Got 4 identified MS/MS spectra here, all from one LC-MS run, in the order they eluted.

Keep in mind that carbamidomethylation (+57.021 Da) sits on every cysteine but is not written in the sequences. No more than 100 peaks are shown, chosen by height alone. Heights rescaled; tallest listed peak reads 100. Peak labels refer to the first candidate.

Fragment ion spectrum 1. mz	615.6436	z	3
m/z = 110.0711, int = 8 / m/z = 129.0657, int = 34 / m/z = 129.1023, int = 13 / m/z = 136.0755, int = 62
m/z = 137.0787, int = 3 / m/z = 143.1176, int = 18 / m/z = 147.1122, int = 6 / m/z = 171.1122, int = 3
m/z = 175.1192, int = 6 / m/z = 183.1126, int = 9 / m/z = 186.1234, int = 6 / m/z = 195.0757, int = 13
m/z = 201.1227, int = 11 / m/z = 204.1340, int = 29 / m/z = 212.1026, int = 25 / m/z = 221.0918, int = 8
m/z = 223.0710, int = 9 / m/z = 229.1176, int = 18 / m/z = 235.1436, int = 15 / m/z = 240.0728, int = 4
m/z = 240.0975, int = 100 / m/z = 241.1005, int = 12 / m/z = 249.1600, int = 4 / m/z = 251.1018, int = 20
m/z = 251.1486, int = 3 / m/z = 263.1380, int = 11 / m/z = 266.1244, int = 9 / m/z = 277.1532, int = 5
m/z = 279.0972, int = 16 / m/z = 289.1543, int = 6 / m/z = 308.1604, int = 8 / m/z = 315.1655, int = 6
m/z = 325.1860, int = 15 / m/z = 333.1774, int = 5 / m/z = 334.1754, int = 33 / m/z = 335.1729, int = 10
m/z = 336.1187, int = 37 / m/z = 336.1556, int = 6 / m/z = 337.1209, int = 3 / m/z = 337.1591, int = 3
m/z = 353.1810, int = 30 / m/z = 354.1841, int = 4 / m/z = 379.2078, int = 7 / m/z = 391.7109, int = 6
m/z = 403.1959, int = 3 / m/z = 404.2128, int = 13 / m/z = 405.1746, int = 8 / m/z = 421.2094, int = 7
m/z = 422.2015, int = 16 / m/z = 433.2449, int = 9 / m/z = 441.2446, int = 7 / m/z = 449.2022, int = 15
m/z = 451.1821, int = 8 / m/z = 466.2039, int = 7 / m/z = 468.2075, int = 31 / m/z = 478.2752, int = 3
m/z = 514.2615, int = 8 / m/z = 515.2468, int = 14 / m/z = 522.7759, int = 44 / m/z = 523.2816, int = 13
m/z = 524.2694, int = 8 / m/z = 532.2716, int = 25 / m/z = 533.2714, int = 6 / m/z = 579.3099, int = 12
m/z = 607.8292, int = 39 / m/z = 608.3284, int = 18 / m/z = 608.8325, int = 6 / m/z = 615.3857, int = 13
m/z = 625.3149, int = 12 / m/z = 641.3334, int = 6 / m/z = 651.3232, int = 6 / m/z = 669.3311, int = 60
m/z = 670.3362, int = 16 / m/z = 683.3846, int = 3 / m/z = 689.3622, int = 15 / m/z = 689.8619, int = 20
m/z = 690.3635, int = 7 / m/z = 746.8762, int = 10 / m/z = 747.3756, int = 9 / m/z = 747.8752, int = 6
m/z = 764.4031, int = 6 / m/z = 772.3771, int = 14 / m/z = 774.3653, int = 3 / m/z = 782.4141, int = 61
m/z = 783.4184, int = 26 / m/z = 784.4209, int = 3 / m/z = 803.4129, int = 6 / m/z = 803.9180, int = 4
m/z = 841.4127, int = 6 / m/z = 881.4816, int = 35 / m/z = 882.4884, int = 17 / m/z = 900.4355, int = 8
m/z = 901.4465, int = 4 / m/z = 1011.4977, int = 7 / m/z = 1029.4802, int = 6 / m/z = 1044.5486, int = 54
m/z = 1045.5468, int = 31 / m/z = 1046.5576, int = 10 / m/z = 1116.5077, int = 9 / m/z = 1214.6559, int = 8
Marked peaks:
147.11,y1 +K
204.13,y2 +G
333.18,y3 +E
404.21,y4 +A
532.27,y5 +Q
669.33,y6 +H
335.17,y6 2+
782.41,y7 +I
391.71,y7 2+
881.48,y8 +V
441.24,y8 2+
1044.55,y9 +Y
522.78,y9 2+
1214.66,y11 +GI
607.83,y11 2+
689.36,y12 2+ +Y
746.88,y13 2+ +D
803.41,y14 2+ +L
240.10,b2 +[Gln->pyro-Glu]-QQ
353.18,b3 +L
468.21,b4 +D
129.10,y1-H2O
186.12,y2-H2O
315.17,y3-H2O
514.26,y5-H2O
515.25,y5-NH3
651.32,y6-H2O
764.40,y7-H2O
223.07,b2-NH3
336.16,b3-NH3
451.18,b4-NH3
212.10,a2
325.19,a3
143.12,int(GI-CO)
171.11,int(GI)
201.12,int(LD-CO)
221.09,int(YG)
229.12,int(LD)
235.14,int(YV-CO)
249.16,int(IY-CO)
251.10,int(DY-CO)
251.15,int(IH)
263.14,int(YV)
266.12,int(HQ)
277.15,int(IY)
279.10,int(DY)
334.18,int(YGI)
336.12,int(DYG)
337.16,int(HQA)
379.21,int(IHQ)
433.24,int(GIYV)
449.20,int(LDYG)
466.20,int(HQAE)
478.28,int(VIHQ)
110.07,imm. H
136.08,imm. Y
137.08,imm. Y M+1
241.10,b2 M+1
337.12,int(DYG) M+1
354.18,b3 M+1
523.28,y9 2+ M+1
533.27,y5 M+1
608.33,y11 2+ M+1
608.83,y11 2+ M+2
670.34,y6 M+1
689.86,y12 2+ M+1
690.36,y12 2+ M+2
747.38,y13 2+ M+1
747.88,y13 2+ M+2
783.42,y7 M+1
784.42,y7 M+2
803.92,y14 2+ M+1
882.49,y8 M+1
1045.55,y9 M+1
1046.56,y9 M+2
Top hit: [Gln->pyro-Glu]-QQLDYGIYVIHQAEGK (prob. 0.99)
Cleavages seen: 13 of 15 | Observed mass: 1843.909 Da | Order taken from the database: Q1-Q2, G6-I7

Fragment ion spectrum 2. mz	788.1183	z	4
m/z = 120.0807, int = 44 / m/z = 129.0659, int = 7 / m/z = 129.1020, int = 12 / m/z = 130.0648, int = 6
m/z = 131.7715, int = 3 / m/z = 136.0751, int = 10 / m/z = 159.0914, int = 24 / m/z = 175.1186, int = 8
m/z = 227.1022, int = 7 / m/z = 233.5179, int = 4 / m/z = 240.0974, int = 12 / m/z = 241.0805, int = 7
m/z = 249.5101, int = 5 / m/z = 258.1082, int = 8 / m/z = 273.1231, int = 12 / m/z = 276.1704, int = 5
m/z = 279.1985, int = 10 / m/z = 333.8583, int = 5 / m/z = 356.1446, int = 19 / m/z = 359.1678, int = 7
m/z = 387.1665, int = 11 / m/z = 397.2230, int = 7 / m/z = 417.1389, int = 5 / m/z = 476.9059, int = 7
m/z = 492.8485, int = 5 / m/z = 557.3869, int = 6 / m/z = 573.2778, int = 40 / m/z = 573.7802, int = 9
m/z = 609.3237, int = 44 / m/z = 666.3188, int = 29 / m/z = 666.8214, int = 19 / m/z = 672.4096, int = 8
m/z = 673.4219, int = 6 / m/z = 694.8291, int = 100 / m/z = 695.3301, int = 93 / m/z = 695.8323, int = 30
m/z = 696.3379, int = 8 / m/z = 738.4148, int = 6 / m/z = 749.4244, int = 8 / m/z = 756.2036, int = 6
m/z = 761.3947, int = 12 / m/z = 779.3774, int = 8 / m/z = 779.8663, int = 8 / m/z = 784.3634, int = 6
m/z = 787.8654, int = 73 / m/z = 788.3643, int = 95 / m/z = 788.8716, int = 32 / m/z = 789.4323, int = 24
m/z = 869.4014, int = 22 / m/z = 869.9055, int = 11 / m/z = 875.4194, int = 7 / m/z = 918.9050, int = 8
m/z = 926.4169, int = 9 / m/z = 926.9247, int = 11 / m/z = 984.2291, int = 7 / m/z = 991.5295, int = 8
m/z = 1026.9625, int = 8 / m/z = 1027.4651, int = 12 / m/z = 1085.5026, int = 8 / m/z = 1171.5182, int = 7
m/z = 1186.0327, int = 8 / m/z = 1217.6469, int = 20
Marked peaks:
175.12,y1 +R
557.39,y4 +LRL
279.20,y4 2+
672.41,y5 +D
573.28,y10 2+
666.32,y11 2+ +W
694.83,y12 2+ +G
869.40,y14 2+ +YW
926.42,y15 2+ +N
1026.96,y17 2+ +SN
1186.03,y20 2+ +NGF
258.11,b2 +EQ
240.10,b2-H2O
241.08,b2-NH3
387.17,b3-H2O
761.39,b6-H2O
276.17,int(FK)
120.08,imm. F
136.08,imm. Y
159.09,imm. W
573.78,y10 2+ M+1
666.82,y11 2+ M+1
695.33,y12 2+ M+1
695.83,y12 2+ M+2
696.34,y12 2+ M+3
869.91,y14 2+ M+1
926.92,y15 2+ M+1
1027.47,y17 2+ M+1
Top hit: EQFFKVNGFSNNYWGWGGEDDDLRLR (prob. 0.90)
Cleavages seen: 11 of 25 | Observed mass: 3148.444 Da | Order taken from the database: E1-Q2, F3-V6, N7-F9, S10-N11, Y13-W14, G17-D21, L23-L25

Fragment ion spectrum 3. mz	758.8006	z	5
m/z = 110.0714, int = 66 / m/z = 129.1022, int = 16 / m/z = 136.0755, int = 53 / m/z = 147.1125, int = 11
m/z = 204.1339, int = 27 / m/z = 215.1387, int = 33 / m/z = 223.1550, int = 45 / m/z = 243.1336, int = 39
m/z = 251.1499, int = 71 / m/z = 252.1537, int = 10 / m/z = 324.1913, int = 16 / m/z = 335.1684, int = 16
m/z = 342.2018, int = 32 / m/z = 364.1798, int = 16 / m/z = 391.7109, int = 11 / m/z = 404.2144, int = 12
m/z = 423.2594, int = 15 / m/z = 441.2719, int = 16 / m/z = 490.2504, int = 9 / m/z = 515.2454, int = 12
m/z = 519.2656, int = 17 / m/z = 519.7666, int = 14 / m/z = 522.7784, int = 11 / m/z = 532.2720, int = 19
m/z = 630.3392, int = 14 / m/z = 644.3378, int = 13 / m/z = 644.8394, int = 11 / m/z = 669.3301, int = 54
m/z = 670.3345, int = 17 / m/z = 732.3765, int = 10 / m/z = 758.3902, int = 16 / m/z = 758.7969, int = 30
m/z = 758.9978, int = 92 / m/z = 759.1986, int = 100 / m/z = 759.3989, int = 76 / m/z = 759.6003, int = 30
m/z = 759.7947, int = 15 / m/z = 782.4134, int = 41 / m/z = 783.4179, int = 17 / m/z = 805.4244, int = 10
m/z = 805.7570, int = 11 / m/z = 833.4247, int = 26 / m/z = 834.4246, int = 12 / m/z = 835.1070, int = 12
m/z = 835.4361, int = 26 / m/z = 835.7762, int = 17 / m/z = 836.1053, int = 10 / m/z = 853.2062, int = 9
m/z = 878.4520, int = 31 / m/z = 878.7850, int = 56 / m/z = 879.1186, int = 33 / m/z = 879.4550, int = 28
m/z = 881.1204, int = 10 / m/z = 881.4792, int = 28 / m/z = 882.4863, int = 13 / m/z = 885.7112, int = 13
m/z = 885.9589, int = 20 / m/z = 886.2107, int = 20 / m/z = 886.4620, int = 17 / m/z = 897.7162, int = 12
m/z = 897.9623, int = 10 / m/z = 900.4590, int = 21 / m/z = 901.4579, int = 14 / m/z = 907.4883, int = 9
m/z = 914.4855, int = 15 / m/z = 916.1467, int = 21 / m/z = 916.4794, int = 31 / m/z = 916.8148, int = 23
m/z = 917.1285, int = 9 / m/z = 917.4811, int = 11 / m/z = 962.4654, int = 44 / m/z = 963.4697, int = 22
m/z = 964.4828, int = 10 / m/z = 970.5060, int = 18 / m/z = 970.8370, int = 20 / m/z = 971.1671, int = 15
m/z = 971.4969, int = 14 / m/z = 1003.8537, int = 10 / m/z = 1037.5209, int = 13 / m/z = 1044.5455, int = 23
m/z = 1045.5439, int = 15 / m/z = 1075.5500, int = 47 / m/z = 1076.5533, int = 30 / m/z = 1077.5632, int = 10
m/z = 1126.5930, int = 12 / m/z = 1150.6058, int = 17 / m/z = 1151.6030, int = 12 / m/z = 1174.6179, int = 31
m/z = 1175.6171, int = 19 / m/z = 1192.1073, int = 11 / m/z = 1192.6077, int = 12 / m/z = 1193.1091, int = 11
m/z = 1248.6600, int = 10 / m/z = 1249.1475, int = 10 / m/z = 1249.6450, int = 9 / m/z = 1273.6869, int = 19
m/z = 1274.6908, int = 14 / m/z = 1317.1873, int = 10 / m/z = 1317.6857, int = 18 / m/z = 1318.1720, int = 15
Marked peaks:
147.11,y1 +K
204.13,y2 +G
404.21,y4 +AE
532.27,y5 +Q
669.33,y6 +H
335.17,y6 2+
782.41,y7 +I
391.71,y7 2+
881.48,y8 +V
1044.55,y9 +Y
522.78,y9 2+
835.11,y21 3+
251.15,b2 +HL
900.46,b7
1037.52,b8 +H
519.27,b8 2+
1150.61,b9 +L
644.34,b10 2+ +H
878.45,b21 3+
916.15,b22 3+ +I
970.51,b23 3+ +Y
129.10,y1-H2O
515.25,y5-NH3
364.18,b3-H2O
223.16,a2
758.80,precursor 5+
215.14,int(LE-CO)
243.13,int(LE)
110.07,imm. H
136.08,imm. Y
252.15,b2 M+1
519.77,b8 2+ M+1
644.84,b10 2+ M+1
670.33,y6 M+1
759.00,precursor 5+ M+1
759.20,precursor 5+ M+2
759.40,precursor 5+ M+3
783.42,y7 M+1
835.44,y21 3+ M+1
835.78,y21 3+ M+2
836.11,y21 3+ M+3
878.79,b21 3+ M+1
879.12,b21 3+ M+2
879.46,b21 3+ M+3
882.49,y8 M+1
901.46,b7 M+1
916.48,b22 3+ M+1
916.81,b22 3+ M+2
970.84,b23 3+ M+1
971.17,b23 3+ M+2
971.50,b23 3+ M+3
1045.54,y9 M+1
1151.60,b9 M+1
Top hit: HLMYLLEHLHPFLQRQQLDYGIYVIHQAEGK (prob. 0.99)
Cleavages seen: 14 of 30 | Observed mass: 3788.967 Da | Order taken from the database: H1-L2, M3-E7, P11-G21, A28-E29

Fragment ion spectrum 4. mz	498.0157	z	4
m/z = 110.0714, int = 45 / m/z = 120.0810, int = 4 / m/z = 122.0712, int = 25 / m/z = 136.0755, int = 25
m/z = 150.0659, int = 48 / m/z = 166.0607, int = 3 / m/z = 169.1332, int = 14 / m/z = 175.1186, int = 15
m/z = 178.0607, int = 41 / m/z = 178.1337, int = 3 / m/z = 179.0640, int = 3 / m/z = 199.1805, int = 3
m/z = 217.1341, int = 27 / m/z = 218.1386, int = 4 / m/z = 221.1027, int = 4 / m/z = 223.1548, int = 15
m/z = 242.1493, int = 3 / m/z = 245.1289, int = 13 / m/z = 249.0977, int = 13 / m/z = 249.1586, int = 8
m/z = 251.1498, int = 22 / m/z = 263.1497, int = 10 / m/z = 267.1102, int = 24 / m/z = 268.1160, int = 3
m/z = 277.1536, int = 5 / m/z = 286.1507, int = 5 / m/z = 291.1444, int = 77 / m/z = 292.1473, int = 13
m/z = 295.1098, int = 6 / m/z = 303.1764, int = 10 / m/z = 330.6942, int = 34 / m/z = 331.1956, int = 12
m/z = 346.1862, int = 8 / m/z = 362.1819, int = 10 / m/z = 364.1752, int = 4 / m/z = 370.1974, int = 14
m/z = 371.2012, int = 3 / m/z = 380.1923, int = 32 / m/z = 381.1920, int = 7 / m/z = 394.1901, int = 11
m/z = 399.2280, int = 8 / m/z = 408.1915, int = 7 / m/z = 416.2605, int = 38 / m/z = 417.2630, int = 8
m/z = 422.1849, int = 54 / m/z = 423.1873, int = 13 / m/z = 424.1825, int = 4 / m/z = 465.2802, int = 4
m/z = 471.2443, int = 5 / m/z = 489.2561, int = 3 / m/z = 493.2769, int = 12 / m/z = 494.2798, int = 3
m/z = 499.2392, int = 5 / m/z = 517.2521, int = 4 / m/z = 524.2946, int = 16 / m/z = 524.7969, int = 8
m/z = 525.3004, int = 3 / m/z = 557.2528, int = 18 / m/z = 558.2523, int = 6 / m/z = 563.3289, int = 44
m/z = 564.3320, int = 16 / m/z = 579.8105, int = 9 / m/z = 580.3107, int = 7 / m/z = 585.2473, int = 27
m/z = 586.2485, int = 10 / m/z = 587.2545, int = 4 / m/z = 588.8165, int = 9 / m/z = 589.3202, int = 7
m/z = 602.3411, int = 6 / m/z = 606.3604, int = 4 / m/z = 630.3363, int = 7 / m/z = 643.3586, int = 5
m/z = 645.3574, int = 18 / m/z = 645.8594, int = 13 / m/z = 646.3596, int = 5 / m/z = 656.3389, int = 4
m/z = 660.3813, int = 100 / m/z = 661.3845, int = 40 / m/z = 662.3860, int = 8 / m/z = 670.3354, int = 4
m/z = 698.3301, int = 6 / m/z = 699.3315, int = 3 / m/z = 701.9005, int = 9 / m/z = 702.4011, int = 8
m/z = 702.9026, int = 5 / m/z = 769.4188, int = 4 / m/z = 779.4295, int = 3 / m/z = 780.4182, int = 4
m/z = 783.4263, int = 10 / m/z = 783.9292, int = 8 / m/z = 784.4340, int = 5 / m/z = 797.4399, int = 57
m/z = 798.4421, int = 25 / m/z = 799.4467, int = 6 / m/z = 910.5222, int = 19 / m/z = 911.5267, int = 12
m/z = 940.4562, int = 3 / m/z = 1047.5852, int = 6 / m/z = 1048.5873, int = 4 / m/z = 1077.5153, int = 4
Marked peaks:
175.12,y1 +R
303.18,y2 +Q
416.26,y3 +L
563.33,y4 +F
660.38,y5 +P
330.69,y5 2+
797.44,y6 +H
399.23,y6 2+
910.52,y7 +L
1047.59,y8 +H
524.29,y8 2+
588.82,y9 2+ +E
645.36,y10 2+ +L
701.90,y11 2+ +L
783.43,y12 2+ +Y
286.15,y2-NH3
643.36,y5-NH3
780.42,y6-NH3
579.81,y9-H2O 2+
656.34,b10-H2O 2+
223.15,int(HL-CO)
242.15,int(LQ)
245.13,int(LM)
249.10,int(EH-H2O)
249.16,int(YL-CO)
251.15,int(HL)
267.11,int(EH)
277.15,int(YL)
295.11,int(MY)
362.18,int(LEH-H2O)
380.19,int(LEH)
408.19,int(LMY)
493.28,int(LLEH)
517.25,int(EHLH)
110.07,imm. H
120.08,imm. F
136.08,imm. Y
268.12,int(EH) M+1
331.20,y5 2+ M+1
381.19,int(LEH) M+1
417.26,y3 M+1
494.28,int(LLEH) M+1
524.80,y8 2+ M+1
525.30,y8 2+ M+2
564.33,y4 M+1
580.31,y9-H2O 2+ M+1
589.32,y9 2+ M+1
645.86,y10 2+ M+1
646.36,y10 2+ M+2
661.38,y5 M+1
662.39,y5 M+2
702.40,y11 2+ M+1
702.90,y11 2+ M+2
783.93,y12 2+ M+1
784.43,y12 2+ M+2
798.44,y6 M+1
799.45,y6 M+2
911.53,y7 M+1
1048.59,y8 M+1
Top hit: [Acetyl]-HLMYLLEHLHPFLQR (prob. 0.90)
Cleavages seen: 12 of 14 | Observed mass: 1988.034 Da | Order taken from the database: H1-M3

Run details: Species sampled: Homo sapiens. The peptides come from proteins digested with trypsin. For these spectra the fragmentation method was HCD.